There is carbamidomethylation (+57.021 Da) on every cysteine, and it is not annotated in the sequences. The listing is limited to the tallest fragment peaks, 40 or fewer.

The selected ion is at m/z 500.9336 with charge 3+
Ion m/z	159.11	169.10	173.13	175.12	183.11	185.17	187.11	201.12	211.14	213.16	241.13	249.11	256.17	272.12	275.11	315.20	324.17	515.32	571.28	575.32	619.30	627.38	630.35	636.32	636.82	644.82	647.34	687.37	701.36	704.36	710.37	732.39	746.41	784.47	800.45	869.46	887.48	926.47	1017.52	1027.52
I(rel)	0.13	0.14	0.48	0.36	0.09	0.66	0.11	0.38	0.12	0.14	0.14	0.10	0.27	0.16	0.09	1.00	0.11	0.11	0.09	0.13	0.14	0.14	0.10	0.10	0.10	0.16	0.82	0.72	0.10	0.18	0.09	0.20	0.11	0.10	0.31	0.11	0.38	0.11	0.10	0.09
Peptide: VLFNTGHLEDLSR - firm
Modifications: none
Elemental formula: C66H105N19O21
Monoisotopic mass: 1499.7732 Da
Error: +3.8 ppm
Cleavages seen: 9 of 12
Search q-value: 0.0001
Source protein: Phospholipid/glycerol acyltransferase domain-containing protein (CHLRE_16g671800v5, A0A2K3CVN3)
Protein positions: 65-77
Precursor neutral mass: 1499.779 Da
Labelled peaks: 185.17 (a2+); 175.12 (y1+); 732.39 (y6+); 644.82 (y11++); 619.30 (y5+); 213.16 (b2+); 575.32 (b5+); 926.47 (y8+); 869.46 (y7+); 701.36 (y12++); 1027.52 (y9+); 571.28 (y10++)

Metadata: The sample originates from Chlamydomonas reinhardtii. enzyme=trypsin. Measured on Orbitrap Exploris 480.